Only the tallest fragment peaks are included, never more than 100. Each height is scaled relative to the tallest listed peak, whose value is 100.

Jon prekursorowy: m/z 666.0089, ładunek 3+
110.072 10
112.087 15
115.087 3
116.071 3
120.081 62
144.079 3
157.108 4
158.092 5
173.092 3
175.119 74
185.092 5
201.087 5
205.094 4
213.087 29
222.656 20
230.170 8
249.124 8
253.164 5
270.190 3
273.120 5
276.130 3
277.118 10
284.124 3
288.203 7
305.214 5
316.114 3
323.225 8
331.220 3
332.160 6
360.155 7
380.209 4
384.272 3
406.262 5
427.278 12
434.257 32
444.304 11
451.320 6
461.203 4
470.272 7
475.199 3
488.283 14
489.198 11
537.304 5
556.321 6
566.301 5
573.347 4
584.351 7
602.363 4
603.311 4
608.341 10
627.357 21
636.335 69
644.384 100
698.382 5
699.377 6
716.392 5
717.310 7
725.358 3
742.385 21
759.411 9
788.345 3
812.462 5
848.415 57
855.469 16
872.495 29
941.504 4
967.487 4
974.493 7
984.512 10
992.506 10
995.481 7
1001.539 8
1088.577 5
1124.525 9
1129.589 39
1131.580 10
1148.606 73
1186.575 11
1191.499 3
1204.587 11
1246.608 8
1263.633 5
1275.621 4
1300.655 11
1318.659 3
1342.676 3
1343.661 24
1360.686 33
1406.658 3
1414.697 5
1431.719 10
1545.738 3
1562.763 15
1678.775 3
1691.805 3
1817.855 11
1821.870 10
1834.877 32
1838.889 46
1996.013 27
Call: [+304.2071]-EMAPDFELDAELRR
Conf.: confident
Not ruled out: n/a
Modified residues: a TMTpro tag on the N-terminus | Formula: C80[13C]7H139N21[15N]2O28S | Monoisotopic mass: 1995.0056 Da | Matched intensity: 73% | Bonds covered: 13 of 13 | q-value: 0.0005 | Organism: Homo sapiens | Order not fixed by the main ion series: none
Fragment matches: 112.09 (imm. R-17), 120.08 (imm. F), 157.11 (y(1)-18), 158.09 (y(1)-17), 173.09 (internal AE-28), 175.12 (y(1)), 185.09 (internal PD-28), 201.09 (internal AE), 213.09 (internal PD), 222.66 (y(3)^2+), 249.12 (internal FE-28), 270.19 (internal LR), 277.12 (internal FE), 284.12 (internal APD), 305.21 (tag ion), 316.11 (internal DAE), 331.22 (y(2)), 360.16 (internal PDF), 380.21 (y(6)^2+), 406.26 (a(1)), 427.28 (y(3)-17), 434.26 (b(1)), 444.30 (y(3)), 470.27 (internal AELR), 489.20 (internal PDFE), 537.30 (a(2)), 556.32 (y(4)-17), 573.35 (y(4)), 608.34 (a(3)), 627.36 (y(5)-17), 636.34 (b(3)), 644.38 (y(5)), 717.31 (internal PDFELD), 742.39 (y(6)-17), 759.41 (y(6)), 848.42 (b(5)), 855.47 (y(7)-17), 872.50 (y(7)), 967.49 (a(6)), 984.51 (y(8)-17), 995.48 (b(6)), 1001.54 (y(8)), 1124.53 (b(7)), 1131.58 (y(9)-17), 1148.61 (y(9)), 1246.61 (y(10)-17), 1263.63 (y(10)), 1342.68 (y(11)-18), 1343.66 (y(11)-17), 1360.69 (y(11)), 1414.70 (y(12)-17), 1431.72 (y(12)), 1545.74 (y(13)-17), 1562.76 (y(13)), 1996.01 (precursor)

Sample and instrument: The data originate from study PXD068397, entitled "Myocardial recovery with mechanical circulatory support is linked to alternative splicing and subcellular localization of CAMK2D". Sample origin: Homo sapiens. Digestion of the proteins employed trypsin. Mass spectrometer used: Q Exactive HF-X. Charge deconvolution was applied to those fragments whose charge was readable.